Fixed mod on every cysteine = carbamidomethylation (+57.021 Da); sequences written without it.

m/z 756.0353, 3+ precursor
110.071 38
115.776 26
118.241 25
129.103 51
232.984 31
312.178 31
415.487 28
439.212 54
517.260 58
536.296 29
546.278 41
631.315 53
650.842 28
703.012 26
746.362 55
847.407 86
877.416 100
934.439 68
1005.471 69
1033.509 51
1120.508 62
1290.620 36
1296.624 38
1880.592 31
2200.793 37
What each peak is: 312.18 [y2 +HR] | 546.28 [y4 +SF] | 746.36 [y6 +AE] | 847.41 [y7 +T] | 934.44 [y8 +S] | 1005.47 [y9 +A] | 1120.51 [y10 +D] | 1290.62 [y12 +GL] | 536.30 [b4] | 877.42 [b7 +PED] | 439.21 [b7 2+] | 1033.51 [b9 +VG] | 517.26 [b9 2+] | 631.32 [b11 2+ +LD] | 110.07 [imm. H]
Proposed peptide: HRELPEDVGLDASTAESFHR [0.99]
Modified residues: none | Formula: C96H148N30O34 | Theoretical neutral mass: 2265.0774 Da | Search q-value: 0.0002 | Species: Homo sapiens | Measured neutral mass: 2265.084 Da | Stretches of unproven order: H1-L4, P5-D7, A15-E16, S17-F18, H19-R20

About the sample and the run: Species: Homo sapiens. Recorded for this sample: material: hemodialysis membrane eluate; clinical group: end stage renal disease; treatment: hemodialysis; extract: chaotropic buffer elution; time: day 5; method: Orbitrap Exploris 480 with FAIMS. The digest was prepared with trypsin. The peptide ions were fragmented by HCD.